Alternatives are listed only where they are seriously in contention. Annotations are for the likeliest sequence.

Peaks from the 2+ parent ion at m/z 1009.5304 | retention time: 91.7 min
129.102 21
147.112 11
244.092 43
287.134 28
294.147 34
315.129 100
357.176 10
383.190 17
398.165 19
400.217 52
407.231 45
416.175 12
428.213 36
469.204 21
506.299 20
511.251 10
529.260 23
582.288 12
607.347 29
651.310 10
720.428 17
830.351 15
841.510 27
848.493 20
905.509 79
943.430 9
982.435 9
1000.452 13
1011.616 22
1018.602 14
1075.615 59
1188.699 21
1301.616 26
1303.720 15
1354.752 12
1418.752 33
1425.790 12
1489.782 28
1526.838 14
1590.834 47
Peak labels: 147.112 (y1+), 294.147 (y2+), 407.231 (y3+), 506.299 (y4+), 607.347 (y5+), 720.428 (y6+), 848.493 (y8+), 905.509 (y9+), 1018.602 (y10+), 1075.615 (y11+), 1188.699 (y12+), 1303.720 (y13+), 1418.752 (y14+), 1489.782 (y15+), 1590.834 (y16+), 244.092 (b3+), 315.129 (b4+), 428.213 (b5+), 529.260 (b6+), 830.351 (b9+), 943.430 (b10+), 1000.452 (b11+), 129.102 (y1-H2O+), 841.510 (y9-CH4SO+), 1011.616 (y11-CH4SO+), 1354.752 (y14-CH4SO+), 1425.790 (y15-CH4SO+), 1526.838 (y16-CH4SO+), 511.251 (b6-H2O+), 582.288 (b7-H2O+), 982.435 (b11-H2O+), 287.134 (a4+), 400.217 (a5+), 357.176 (GDAI internal)
Sequences that fit:
#1 AGDAITADDLGIGGALTVLM[Oxidation]K | very high, 99%
Molecular formula: C86H148N22O31S
Explained intensity: 90%
From protein: formate--tetrahydrofolate ligase (Mp_7g15390, A0AAF6BZV5)
Protein positions: 295-315
Taxon: Marchantia polymorpha
Measured neutral mass: 2017.046 Da
Stretches of unproven order: A1-D3, G14-A15

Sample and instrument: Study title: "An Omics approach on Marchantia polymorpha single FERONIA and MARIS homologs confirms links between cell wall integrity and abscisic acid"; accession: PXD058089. The biological source of the sample is Marchantia polymorpha. Sample details: run type: fraction series; material: thallus with rhizoids; pooled conditions: Tak-1, Tak-2, Mpfer-1, Mpmri-1; extract: strong cation exchange fractionation; fraction: SCX fraction 5. Digest: trypsin. Which instrument and fragmentation? Q Exactive Plus and HCD.